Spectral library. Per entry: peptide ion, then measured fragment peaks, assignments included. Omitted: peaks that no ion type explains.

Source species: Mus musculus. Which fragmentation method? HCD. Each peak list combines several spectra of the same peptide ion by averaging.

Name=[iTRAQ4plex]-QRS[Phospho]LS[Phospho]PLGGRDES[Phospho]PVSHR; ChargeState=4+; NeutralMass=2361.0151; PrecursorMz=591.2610
 ProductMz  intensity assignment
   793.392          8  y7-H3PO4+
   778.374         12  b5-H3PO4+
   743.842         13      y13++
   735.339          4  y13-NH3++
   694.855         81 y13-H3PO4++
   664.356          9  y6-H3PO4+
   646.330         15 y12-H3PO4++
   595.331         75        y5+
   578.310          6    y5-NH3+
   577.316          4    y5-H2O+
   567.014          7 precursor-H3PO4++++ 13C
   566.763         13 precursor-H3PO4++++
   429.268          6        b2+
   399.209         19        y3+
   389.690        100 b5-H3PO4++
   312.177          7        y2+
   306.191         23 b4-H3PO4++
   298.638         18       b3++
   215.138         14       b2++
   175.119         45        y1+
   158.092          5    y1-NH3+
   157.109          4    y1-H2O+
   145.109          9  whole tag
   112.087          6 R-NH3 immonium
   110.072         28 H immonium
   102.055          6 E immonium
Posterior probability: 0.99

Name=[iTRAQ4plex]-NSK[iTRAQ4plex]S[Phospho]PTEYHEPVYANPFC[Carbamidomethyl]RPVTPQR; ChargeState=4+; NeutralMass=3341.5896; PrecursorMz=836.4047
 ProductMz  intensity assignment
  1279.609          2      y21++
  1275.585          2        b8+
  1241.625          3 y10-NH3+ 13C
  1240.641          4   y10-NH3+
  1180.572          2      y19++
  1177.616          9  b8-H3PO4+
  1116.543          4 b17-H3PO4++
  1116.044          2      y18++
  1043.501          2      b15++
  1034.511         13      y17++
  1028.839          2     y24+++
  1014.545          7  b7-H3PO4+
   996.516          4    y8-NH3+
   994.492          2 b15-H3PO4++
   965.983         19      y16++
   956.979          5  y16-H2O++
   937.470          2 b14-H3PO4++
   901.463        100      y15++
   893.449          4 y15-NH3++ 13C
   892.951          3  y15-NH3++
   853.424          7     y21+++
   852.931          4      y14++
   820.417          2 b12-H3PO4++
   812.412         35 precursor-H3PO4++++ 13C2
   812.163         34 precursor-H3PO4++++ 13C
   811.914         25 precursor-H3PO4++++
   803.402         10      y13++
   771.347          6      b10++
   770.884          3 b11-H3PO4++
   744.363          2     y18+++
   722.362         28 b10-H3PO4++
   721.863          6      y12++
   713.852          2 y12-NH3++ 13C
   713.361          3  y12-NH3++
   706.829          3       b9++
   697.400          7        y6+
   687.404         14  b4-H3PO4+
   686.361          3      y11++
   677.838          2  y11-NH3++
   657.838         12 b9-H3PO4++
   638.292          3       b8++
   629.830          3  y10++ 13C
   629.337          3      y10++
   621.314          2 y10-NH3++ 13C
   620.820          2  y10-NH3++
   618.383          3        b3+
   589.310          9 b8-H3PO4++
   556.767          2       b7++
   507.779          5 b7-H3PO4++
   430.173          5   int. EYH
   400.232          3        y3+
   383.204          3    y3-NH3+
   360.193          2   int. PVY
   344.207          4 b4-H3PO4++
   301.130          4    int. YH
   267.109          7    int. HE
   259.152          2        b1+
   249.099          3 int. HE-H2O
   239.114          2 int. HE-CO
   226.119          2    int. PQ
   197.128          4    int. PV
   175.119          9        y1+
   169.134          5 int. PV-CO
   145.110          3  whole tag
   136.076          5 Y immonium
   110.072         20 H immonium
Posterior probability: 0.95